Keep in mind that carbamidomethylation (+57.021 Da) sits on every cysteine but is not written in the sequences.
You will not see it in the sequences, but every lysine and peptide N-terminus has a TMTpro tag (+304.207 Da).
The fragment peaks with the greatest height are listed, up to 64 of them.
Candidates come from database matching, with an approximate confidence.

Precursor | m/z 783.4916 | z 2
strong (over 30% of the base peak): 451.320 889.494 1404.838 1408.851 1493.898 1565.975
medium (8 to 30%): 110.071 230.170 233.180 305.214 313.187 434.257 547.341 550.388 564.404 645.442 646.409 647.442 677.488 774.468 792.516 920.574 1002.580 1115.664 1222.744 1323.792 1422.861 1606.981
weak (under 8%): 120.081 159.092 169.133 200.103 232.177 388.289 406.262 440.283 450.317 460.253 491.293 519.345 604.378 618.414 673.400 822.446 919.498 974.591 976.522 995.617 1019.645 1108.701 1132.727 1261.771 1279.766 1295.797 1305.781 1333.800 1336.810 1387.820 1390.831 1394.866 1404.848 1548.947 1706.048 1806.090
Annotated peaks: 451.320 -> y1 +K, 564.404 -> y2 +L, 677.488 -> y3 +L, 792.516 -> y4 +D, 920.574 -> y5 +Q, 1019.645 -> y6 +V, 1132.727 -> y7 +L, 434.257 -> b1 +E, 547.341 -> b2 +L, 646.409 -> b3 +V, 774.468 -> b4 +Q, 889.494 -> b5 +D, 1002.580 -> b6 +L, 1115.664 -> b7 +L, 406.262 -> a1, 519.345 -> a2, 618.414 -> a3, 1565.975 -> p, 305.214 -> intact tag
Best hit: ELVQDLLK (99%)
Modifications: only the fixed ones; Elemental formula: C59[13C]14H126N12[15N]4O20; Intensity explained: 45%; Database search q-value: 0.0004; Organism: Rattus norvegicus; Neutral mass: 1564.969 Da; Residues the ladder does not order: none

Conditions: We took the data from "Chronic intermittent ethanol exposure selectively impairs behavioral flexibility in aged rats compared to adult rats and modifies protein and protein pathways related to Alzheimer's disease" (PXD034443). The sample is from Rattus norvegicus. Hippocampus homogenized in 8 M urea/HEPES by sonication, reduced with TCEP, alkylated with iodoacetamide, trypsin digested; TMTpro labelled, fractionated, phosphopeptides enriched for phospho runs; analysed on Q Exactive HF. Recorded for this sample: material: hippocampus; time: aged (70 weeks old at start); tmt mix: ethanol gavage and water gavage rats; fraction: 17. Digestion was done with trypsin. Instrument used: Q Exactive HF.